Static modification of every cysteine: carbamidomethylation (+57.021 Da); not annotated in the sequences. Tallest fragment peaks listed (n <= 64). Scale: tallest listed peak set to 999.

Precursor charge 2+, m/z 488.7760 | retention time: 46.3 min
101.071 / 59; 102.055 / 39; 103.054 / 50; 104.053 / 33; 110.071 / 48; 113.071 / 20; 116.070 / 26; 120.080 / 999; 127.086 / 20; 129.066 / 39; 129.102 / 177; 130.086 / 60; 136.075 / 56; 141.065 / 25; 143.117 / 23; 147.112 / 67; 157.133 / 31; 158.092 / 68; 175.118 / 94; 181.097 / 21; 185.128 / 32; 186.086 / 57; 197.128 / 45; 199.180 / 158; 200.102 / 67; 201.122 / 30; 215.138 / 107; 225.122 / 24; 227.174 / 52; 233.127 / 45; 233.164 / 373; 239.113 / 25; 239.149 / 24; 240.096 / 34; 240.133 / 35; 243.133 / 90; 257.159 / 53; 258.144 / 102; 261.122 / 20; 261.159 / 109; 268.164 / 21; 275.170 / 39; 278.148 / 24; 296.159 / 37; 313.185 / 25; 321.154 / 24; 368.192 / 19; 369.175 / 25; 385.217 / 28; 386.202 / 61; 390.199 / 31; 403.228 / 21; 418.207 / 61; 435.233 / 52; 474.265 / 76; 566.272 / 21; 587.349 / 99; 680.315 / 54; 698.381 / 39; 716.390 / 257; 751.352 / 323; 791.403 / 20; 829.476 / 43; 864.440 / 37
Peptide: FLELAQQK
How sure: high
Mods: none
Formula: C45H73N11O13
Theoretical neutral mass: 975.5389 Da
Precursor mass error: -1.5 ppm
Share of listed intensity explained: 64%
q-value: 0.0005
Precursor neutral mass: 975.537 Da
Order not shown by the fragments: none
Fragment assignments:
imm(Q): 101.071
imm(E): 102.055
imm(F): 120.080
y1-18: 129.102
y1-17: 130.086
y1: 147.112
internal LA-28: 157.133
internal LA: 185.128
internal AQ: 200.102
internal LE-28: 215.138
internal LE-18: 225.122
a2: 233.164
internal LE: 243.133
y2-18: 257.159
y2-17: 258.144
b2: 261.159
y2: 275.170
internal LAQ: 313.185
y3-18: 385.217
y3-17: 386.202
b3: 390.199
y3: 403.228
y4: 474.265
y5: 587.349
y6-18: 698.381
y6: 716.390
y7: 829.476

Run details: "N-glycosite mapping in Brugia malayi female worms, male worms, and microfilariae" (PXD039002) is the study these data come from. Material from Brugia malayi was analysed. Experimental condition: material: microfilariae; time: microfilariae; treatment: PNGase F deglycosylation in 18O water; extract: total tryptic peptides (no enrichment). The protein sample was treated with trypsin for digestion. Instrument used: Q Exactive. Fragmentation used: HCD.